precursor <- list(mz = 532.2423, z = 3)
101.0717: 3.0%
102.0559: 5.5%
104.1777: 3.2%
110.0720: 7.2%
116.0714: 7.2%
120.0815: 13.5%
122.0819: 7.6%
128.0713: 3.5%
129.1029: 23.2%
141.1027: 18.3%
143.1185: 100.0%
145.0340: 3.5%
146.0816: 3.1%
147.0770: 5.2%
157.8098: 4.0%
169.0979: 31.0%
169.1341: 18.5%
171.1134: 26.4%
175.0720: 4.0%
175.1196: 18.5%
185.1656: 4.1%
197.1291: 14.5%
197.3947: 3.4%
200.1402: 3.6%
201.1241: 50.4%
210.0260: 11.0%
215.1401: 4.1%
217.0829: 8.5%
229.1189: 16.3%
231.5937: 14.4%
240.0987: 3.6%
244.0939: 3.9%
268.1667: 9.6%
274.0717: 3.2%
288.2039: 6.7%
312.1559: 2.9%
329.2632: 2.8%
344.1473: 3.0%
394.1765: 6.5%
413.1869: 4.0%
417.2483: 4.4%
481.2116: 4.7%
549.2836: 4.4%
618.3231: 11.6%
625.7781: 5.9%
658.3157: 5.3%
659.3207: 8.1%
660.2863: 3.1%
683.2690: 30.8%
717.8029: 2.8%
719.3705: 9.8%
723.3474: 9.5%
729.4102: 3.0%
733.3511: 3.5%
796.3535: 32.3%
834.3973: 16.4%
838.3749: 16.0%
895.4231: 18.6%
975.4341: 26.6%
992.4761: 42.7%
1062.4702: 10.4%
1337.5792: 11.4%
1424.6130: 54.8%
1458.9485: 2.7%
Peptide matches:
* GLSSSTSHDSSC[+71.0371]SLR - 75%
Neutral mass: 1593.705 Da
Assigned peaks: 175.1196 y1, 288.2039 y2, 549.2836 y4, 723.3474 y6, 838.3749 y7, 975.4341 y8, 1062.4702 y9, 625.7781 y11++, 1337.5792 y12, 1424.6130 y13, 171.1134 b2, 660.2863 y12-H2O++, 143.1185 a2, 110.0720 imm H

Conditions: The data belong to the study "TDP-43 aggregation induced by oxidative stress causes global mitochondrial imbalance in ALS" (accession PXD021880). This one is from Mus musculus. enzyme=trypsin. MS used: Q Exactive HF. These are deconvoluted peaks, so an ion of higher charge, the precursor included, can appear at its 1+ m/z.